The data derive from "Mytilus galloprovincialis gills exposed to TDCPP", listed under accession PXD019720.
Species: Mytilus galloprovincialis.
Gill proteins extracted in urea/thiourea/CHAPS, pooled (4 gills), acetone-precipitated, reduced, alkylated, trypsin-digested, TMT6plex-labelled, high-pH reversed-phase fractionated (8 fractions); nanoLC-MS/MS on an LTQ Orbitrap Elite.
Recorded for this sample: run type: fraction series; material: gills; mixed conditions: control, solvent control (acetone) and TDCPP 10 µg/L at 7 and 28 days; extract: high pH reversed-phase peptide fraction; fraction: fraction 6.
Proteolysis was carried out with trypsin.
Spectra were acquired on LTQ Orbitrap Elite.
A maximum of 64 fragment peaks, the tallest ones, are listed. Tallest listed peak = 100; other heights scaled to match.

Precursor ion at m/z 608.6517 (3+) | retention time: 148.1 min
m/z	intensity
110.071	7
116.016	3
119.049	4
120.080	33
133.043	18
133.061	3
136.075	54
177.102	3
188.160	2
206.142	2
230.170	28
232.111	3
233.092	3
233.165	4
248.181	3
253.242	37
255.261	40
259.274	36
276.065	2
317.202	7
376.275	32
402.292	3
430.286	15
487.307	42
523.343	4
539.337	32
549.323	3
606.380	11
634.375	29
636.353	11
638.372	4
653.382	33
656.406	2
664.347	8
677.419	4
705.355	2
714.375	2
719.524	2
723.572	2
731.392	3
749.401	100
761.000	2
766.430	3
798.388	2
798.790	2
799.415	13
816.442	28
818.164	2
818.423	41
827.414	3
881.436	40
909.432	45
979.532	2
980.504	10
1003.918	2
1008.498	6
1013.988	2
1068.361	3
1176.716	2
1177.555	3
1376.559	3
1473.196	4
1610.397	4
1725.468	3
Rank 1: (+229.16)-SLGFDC(+57.02)VYNYK(+229.16) [0.99]
Modifications: a TMT 6/10/11-plex tag on the N-terminus, carbamidomethylation on C6 and a TMT 6/10/11-plex tag on K11
Intensity explained: 69%
Bonds covered: 10 of 10
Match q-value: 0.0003
From protein: Prostaglandin reductase 1 (MGAL_10B049295, A0A8B6GK88)
Species: Mytilus galloprovincialis
Identified fragments:
110.071	7	none
116.016	3	none
119.049	4	none
120.080	33	immonium F
133.043	18	immonium C(cam)
133.061	3	none
136.075	54	immonium Y
177.102	3	none
188.160	2	none
206.142	2	none
230.170	28	whole tag
232.111	3	none
233.092	3	none
233.165	4	none
248.181	3	none
253.242	37	none
255.261	40	none
259.274	36	none
276.065	2	internal-DC(+57.02)
317.202	7	b1
376.275	32	y1
402.292	3	a2
430.286	15	b2
487.307	42	b3
523.343	4	none
539.337	32	y2
549.323	3	none
606.380	11	a4
634.375	29	b4
636.353	11	y3-NH3
638.372	4	none
653.382	33	y3
656.406	2	none
664.347	8	none
677.419	4	none
705.355	2	none
714.375	2	none
719.524	2	none
723.572	2	none
731.392	3	b5-H2O
749.401	100	b5
761.000	2	none
766.430	3	none
798.388	2	none
798.790	2	none
799.415	13	y4-NH3
816.442	28	y4
818.164	2	none
818.423	41	none
827.414	3	none
881.436	40	a6
909.432	45	b6
979.532	2	none
980.504	10	a7
1003.918	2	none
1008.498	6	b7
1013.988	2	none
1068.361	3	none
1176.716	2	none
1177.555	3	none
1376.559	3	none
1473.196	4	none
1610.397	4	none
1725.468	3	none